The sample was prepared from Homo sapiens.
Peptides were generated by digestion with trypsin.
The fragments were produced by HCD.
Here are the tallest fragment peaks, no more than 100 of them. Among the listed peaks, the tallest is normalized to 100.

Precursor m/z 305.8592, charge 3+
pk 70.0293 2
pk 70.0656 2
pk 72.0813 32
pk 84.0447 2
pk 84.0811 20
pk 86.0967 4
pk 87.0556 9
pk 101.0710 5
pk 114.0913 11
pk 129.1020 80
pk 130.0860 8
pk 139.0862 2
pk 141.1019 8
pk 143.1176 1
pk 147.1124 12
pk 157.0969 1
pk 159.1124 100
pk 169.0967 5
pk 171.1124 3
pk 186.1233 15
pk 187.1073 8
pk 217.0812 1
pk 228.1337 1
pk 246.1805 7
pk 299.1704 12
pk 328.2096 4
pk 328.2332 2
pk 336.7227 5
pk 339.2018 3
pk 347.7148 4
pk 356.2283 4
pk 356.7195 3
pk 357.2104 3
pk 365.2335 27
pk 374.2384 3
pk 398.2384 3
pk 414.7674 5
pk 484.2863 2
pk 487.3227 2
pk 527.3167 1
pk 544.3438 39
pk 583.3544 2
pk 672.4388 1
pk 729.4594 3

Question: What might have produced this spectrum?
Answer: SVGKGLQVK, confident, 99%

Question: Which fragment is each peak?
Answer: 159.11 (a(2)); 129.10 (y(1)-H2O); 544.34 (y(5)); 72.08 (immonium V); 365.23 (y(7)²⁺); 84.08 (immonium K-NH3); 186.12 (int(GK)); 147.11 (y(1)); 299.17 (int(GLQ)); 187.11 (b(2)); 130.09 (y(1)-NH3); 246.18 (y(2)); 169.10 (b(2)-H2O); 101.07 (immonium Q); 414.77 (y(8)²⁺); 336.72 (y(6)²⁺); 86.10 (immonium L/I); 328.21 (y(6)-NH3²⁺); 356.23 (y(3)-H2O); 729.46 (y(7)); 356.72 (y(7)-NH3²⁺); 357.21 (y(3)-NH3); 374.24 (y(3)); 398.24 (int(GLQV)); 171.11 (int(GL)); 487.32 (y(4)); 84.04 (immonium Q-NH3); 143.12 (int(GL-CO)); 157.10 (int(VG)); 527.32 (y(5)-NH3); 672.44 (y(6)); 228.13 (int(QV))

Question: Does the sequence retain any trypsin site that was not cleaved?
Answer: Number missed: 1, directly after K4.

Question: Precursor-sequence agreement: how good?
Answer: The calculated m/z is 305.8589, so the error is +0.9 ppm.